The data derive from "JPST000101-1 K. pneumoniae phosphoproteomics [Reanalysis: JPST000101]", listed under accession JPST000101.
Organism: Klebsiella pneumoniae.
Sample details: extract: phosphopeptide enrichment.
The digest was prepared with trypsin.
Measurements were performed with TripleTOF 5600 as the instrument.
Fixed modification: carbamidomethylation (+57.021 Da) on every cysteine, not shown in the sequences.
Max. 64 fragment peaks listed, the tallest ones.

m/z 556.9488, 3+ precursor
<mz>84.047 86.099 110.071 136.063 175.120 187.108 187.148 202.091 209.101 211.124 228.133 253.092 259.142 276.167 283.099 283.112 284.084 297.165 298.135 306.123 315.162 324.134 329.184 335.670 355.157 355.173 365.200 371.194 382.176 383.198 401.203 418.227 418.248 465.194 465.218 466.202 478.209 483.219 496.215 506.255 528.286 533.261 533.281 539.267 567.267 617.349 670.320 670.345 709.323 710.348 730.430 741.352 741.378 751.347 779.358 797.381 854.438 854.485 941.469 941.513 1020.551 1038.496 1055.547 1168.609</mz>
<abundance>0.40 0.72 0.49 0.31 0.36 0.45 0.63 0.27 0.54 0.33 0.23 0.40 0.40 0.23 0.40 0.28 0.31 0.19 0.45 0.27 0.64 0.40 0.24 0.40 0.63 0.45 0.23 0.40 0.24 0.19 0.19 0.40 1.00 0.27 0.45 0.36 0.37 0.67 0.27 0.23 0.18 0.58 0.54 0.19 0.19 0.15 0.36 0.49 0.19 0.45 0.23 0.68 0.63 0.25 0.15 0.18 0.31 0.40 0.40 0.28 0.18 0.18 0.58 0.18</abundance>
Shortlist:
1. QGDVTLNSLAHDAATR - confident, 99%
Modifications: none; Elemental formula: C68H113N23O26; Monoisotopic mass: 1667.8227 Da; Error: +1.1 ppm; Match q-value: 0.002; Measured neutral mass: 1667.825 Da; Order not fixed by the main ion series: Q1-T5, L6-N7
Assignments: 175.120 (y1); 276.167 (y2); 418.248 (y4); 533.261 (y5); 670.320 (y6); 335.670 (y6^2); 741.352 (y7); 854.438 (y8); 941.469 (y9); 1168.609 (y11); 259.142 (y2-NH3); 1038.496 (y10-NH3); 283.099 (b3-H2O); 284.084 (b3-NH3); 382.176 (b4-H2O); 483.219 (b5-H2O); 710.348 (b7-H2O); 797.381 (b8-H2O); 86.099 (immonium L/I); 110.071 (immonium H)